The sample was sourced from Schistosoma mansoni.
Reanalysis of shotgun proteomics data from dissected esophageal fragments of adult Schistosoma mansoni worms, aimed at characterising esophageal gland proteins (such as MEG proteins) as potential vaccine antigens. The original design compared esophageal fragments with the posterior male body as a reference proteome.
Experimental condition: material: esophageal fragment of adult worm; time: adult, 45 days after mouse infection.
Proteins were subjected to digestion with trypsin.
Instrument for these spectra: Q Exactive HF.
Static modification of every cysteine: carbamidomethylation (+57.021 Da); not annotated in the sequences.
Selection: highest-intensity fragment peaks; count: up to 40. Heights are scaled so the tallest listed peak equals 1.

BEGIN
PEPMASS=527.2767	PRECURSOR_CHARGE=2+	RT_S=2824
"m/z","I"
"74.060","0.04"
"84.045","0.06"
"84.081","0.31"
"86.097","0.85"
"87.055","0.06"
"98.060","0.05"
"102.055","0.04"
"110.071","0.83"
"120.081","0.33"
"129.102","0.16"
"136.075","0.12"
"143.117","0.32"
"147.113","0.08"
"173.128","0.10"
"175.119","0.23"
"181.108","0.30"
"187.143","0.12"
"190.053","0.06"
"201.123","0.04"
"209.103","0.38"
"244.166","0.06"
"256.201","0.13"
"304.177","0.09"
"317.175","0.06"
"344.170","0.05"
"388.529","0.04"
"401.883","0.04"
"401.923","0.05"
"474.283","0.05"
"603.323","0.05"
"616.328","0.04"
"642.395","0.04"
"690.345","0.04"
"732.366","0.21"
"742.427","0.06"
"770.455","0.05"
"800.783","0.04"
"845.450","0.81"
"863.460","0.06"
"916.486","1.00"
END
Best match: HALEELWR
Est. probability: 99%
Molecular formula: C48H72N14O13 | Error: -1.4 ppm | Share of listed intensity explained: 66% | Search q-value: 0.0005
Identified fragments:
  84.045 E-18 immonium
  86.097 L/I immonium
  102.055 E immonium
  110.071 H immonium
  175.119 y1
  181.108 a2
  209.103 b2
  304.177 b3-18
  344.170 y2-17
  474.283 y3
  603.323 y4
  732.366 y5
  845.450 y6
  916.486 y7